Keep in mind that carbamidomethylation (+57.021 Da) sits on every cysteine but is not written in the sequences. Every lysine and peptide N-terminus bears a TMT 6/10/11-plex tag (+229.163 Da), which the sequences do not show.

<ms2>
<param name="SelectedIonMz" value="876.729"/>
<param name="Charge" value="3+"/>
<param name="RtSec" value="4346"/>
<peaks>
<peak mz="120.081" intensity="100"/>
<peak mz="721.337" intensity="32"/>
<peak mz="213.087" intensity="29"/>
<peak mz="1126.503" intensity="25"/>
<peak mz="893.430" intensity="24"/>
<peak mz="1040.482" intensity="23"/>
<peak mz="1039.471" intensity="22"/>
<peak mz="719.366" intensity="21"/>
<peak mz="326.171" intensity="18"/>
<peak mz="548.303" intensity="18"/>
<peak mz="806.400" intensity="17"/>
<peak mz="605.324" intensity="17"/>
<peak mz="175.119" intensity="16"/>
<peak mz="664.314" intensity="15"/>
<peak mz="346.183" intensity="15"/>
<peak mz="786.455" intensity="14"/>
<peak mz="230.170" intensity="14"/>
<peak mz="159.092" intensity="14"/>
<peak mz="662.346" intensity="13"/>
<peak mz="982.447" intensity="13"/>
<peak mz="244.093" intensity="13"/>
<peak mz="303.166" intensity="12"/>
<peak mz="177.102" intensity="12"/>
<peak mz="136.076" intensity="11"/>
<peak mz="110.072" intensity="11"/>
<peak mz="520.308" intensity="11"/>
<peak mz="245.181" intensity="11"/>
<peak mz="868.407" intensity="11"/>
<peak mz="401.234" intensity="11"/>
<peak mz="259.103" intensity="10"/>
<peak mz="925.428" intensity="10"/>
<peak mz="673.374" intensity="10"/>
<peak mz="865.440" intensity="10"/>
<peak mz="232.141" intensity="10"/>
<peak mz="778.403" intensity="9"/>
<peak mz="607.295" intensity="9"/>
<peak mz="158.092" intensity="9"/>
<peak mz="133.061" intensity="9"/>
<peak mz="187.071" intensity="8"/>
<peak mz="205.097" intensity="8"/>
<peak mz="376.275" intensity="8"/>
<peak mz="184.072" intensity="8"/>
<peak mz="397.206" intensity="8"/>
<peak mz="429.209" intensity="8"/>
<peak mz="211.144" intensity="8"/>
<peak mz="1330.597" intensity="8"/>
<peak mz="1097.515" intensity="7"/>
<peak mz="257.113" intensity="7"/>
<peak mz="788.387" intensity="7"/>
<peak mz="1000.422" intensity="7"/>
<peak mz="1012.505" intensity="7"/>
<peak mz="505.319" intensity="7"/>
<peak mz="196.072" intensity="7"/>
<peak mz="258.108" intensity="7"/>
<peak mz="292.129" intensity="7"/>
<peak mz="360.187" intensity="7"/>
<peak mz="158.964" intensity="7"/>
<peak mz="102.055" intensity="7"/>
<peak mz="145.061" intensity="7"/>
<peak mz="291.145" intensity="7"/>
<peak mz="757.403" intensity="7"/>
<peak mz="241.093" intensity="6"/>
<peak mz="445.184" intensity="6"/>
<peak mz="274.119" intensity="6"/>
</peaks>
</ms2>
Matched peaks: y1 (175.119), y2 (232.141), y4 (346.183), y7 (607.295), y8 (664.314), y9 (721.337), y10 (868.407), y11 (925.428), y12 (982.447), y13 (1039.471), y14 (1126.503), y16 (1330.597), b3 (401.234), b4 (548.303), b5 (605.324), b6 (662.346), b7 (719.366), b8 (806.400), b9 (893.430), b11 (1097.515), y1-NH3 (158.092), b8-H2O (788.387), a4 (520.308), a8 (778.403), a9 (865.440), int. GS (145.061), int. GF-CO (177.102), int. GF (205.097), int. GGGS (259.103), int. SFG-H2O (274.119), int. SFG (292.129), imm(F) (120.081), cleaved tag (230.170), y13 iso1 (1040.482)
Match: GGGFGGGSSFGGGSGFSGGGFGGGGFGGGR, 99%
Matched intensity: 65%
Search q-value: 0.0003
Source protein: Keratin, type II cytoskeletal 2 epidermal (KRT2, P35908)
Residues: 93-122
Protein's organism: Homo sapiens
Residues whose order the peaks leave open: G1-G3, F10-G11, G12-S14, G15-F16, G24-F26

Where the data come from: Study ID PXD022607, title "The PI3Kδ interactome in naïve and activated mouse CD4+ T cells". The sample originates from Mus musculus. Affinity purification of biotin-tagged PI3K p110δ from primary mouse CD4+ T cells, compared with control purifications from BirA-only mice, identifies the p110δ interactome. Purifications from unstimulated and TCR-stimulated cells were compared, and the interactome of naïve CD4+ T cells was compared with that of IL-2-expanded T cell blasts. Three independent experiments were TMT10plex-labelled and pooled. Recorded for this sample: material: CD4+ T cell blasts; extract: streptavidin affinity purification; mixed: p110δ-AviTag vs control pull-down, unstimulated vs TCR-stimulated. Proteins were subjected to digestion with trypsin. Run on Q Exactive Plus, fragmented with HCD.